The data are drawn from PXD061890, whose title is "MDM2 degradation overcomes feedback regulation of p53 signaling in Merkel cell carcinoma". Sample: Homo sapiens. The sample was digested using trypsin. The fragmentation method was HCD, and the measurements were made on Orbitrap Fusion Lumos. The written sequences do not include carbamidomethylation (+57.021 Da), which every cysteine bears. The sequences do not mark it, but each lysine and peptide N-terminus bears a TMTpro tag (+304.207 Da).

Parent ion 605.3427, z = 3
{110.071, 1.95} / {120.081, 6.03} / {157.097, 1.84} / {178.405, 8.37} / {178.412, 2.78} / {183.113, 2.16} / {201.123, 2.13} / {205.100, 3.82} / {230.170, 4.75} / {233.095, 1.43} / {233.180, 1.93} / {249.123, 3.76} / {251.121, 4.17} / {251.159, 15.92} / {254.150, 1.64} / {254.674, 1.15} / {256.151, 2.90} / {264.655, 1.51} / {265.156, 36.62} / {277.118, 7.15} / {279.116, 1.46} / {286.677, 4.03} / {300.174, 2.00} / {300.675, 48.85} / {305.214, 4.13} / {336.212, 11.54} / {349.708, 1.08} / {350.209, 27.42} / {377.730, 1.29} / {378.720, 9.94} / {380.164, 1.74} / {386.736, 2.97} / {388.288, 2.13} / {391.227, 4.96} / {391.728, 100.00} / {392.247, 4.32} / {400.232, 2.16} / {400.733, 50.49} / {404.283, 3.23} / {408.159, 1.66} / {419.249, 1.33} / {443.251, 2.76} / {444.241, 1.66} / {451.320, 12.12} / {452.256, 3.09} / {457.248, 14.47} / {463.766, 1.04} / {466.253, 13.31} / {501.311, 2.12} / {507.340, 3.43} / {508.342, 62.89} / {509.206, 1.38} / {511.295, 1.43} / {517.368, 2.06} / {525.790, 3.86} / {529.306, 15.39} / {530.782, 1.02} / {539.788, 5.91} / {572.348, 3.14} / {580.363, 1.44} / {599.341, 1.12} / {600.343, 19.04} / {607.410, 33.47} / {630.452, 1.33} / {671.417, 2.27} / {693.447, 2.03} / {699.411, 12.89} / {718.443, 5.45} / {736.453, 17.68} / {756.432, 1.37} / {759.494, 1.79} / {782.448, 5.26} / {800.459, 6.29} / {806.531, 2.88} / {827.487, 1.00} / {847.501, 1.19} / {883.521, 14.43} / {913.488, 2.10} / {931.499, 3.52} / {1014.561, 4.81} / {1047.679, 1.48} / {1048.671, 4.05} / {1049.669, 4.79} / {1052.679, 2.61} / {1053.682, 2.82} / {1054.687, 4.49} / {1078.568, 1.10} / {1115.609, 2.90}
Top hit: SHAVTMFEVGK (high)
Mods: only the fixed ones | Theoretical neutral mass: 1813.0053 Da | Error: +0.5 ppm | Bond coverage: 10 of 10 | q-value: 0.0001 | Protein's organism: Homo sapiens | Neutral mass: 1813.006 Da | Order not shown by the fragments: none
What each peak is: 451.320 -> y1 +K | 508.342 -> y2 +G | 254.674 -> y2++ | 607.410 -> y3 +V | 736.453 -> y4 +E | 883.521 -> y5 +F | 1014.561 -> y6 +M | 1115.609 -> y7 +T | 392.247 -> b1 +S | 529.306 -> b2 +H | 265.156 -> b2++ | 600.343 -> b3 +A | 300.675 -> b3++ | 699.411 -> b4 +V | 350.209 -> b4++ | 800.459 -> b5 +T | 400.733 -> b5++ | 931.499 -> b6 +M | 466.253 -> b6++ | 1078.568 -> b7 +F | 539.788 -> b7++ | 718.443 -> y4-H2O | 511.295 -> b2-H2O | 256.151 -> b2-H2O++ | 782.448 -> b5-H2O | 391.728 -> b5-H2O++ | 913.488 -> b6-H2O | 457.248 -> b6-H2O++ | 530.782 -> b7-H2O++ | 501.311 -> a2 | 572.348 -> a3 | 671.417 -> a4 | 599.341 -> p-H2O+++ | 157.097 -> int(VG) | 183.113 -> int(VT-H2O) | 201.123 -> int(VT) | 205.100 -> int(TM-CO) | 233.095 -> int(TM) | 249.123 -> int(FE-CO) | 251.121 -> int(MF-CO) | 277.118 -> int(FE) | 279.116 -> int(MF) | 380.164 -> int(TMF) | 408.159 -> int(MFE) | 509.206 -> int(TMFE) | 110.071 -> imm. H | 120.081 -> imm. F | 305.214 -> intact tag